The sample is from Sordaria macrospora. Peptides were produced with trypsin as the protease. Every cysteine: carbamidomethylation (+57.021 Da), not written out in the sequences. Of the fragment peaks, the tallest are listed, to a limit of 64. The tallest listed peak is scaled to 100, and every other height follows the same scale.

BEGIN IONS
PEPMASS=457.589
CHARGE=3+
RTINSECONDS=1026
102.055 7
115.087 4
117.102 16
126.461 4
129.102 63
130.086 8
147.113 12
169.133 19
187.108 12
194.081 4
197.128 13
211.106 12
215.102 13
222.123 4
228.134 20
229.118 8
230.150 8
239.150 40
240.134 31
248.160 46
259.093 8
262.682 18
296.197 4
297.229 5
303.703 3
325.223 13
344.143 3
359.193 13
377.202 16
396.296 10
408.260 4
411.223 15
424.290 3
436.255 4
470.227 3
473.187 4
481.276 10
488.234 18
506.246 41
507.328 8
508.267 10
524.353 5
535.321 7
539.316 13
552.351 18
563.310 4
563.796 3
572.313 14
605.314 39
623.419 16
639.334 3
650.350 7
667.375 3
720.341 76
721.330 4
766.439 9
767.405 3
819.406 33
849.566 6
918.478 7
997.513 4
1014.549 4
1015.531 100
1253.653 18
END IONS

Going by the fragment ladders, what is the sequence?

Precursor: m/z 457.589; charge: 3+; neutral mass: 1369.745 Da.

y series, read from the C-terminus, beginning at water plus a proton (19.018):
y1 147.113: +128.095 = K
y2 248.160: +101.047 = T
y3 377.202: +129.042 = E
y4 506.246: +129.044 = E
y5 605.314: +99.068 = V
y6 720.341: +115.027 = maybe D
y7 819.406: +99.065 = V
y8 918.478: +99.072 = V
y9 1015.531: +97.053 = P
The gap from the last y ion to the whole peptide (MH+) is 355.22, which corresponds to residues not identified by this step

b ladder from the N-terminus, baseline proton = 1.007:
b2 228.134: +227.127 = tentatively A + R, or L/I + N, or Q + V, order unknown
b 552.351: +324.217 = residues not identified by this step
b 766.439: +214.088 = tentatively D + V, order unknown

Between the cleavages of b 228.134 and y 1015.531, by the precursor mass: 128.09 = K

These singly charged ions give only part of the sequence: <227.127>KPVV<115.027>VEETK.

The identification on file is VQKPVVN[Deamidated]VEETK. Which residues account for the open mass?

227.127: VQ, 227.127 by calculation
115.027: N[Deamidated], 115.027 by calculation
The whole peptide comes to 1369.745 Da, against 1369.745 measured.

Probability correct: 99%
Fragment annotation: 102.06 imm(E), 129.10 y1-H2O, 130.09 y1-NH3, 147.11 y1, 169.13 internal PV-CO, 187.11 internal VN[Deamidated]-CO, 197.13 internal PV, 211.11 b2-NH3, 215.10 internal VN[Deamidated], 228.13 b2, 229.12 internal VE, 230.15 y2-H2O, 248.16 y2, 259.09 internal EE, 296.20 internal PVV, 325.22 internal KPV, 344.14 internal N[Deamidated]VE, 359.19 y3-H2O, 377.20 y3, 411.22 internal PVVN[Deamidated], 424.29 internal KPVV, 436.26 b4-NH3, 473.19 internal N[Deamidated]VEE, 488.23 y4-H2O, 506.25 y4, 508.27 y9²⁺, 524.35 a5, 535.32 b5-NH3, 552.35 b5, 563.31 y10-H2O²⁺, 563.80 y10-NH3²⁺, 572.31 y10²⁺, 605.31 y5, 639.33 internal PVVN[Deamidated]VE, 720.34 y6, 766.44 b7, 819.41 y7, 918.48 y8, 997.51 y9-H2O, 1015.53 y9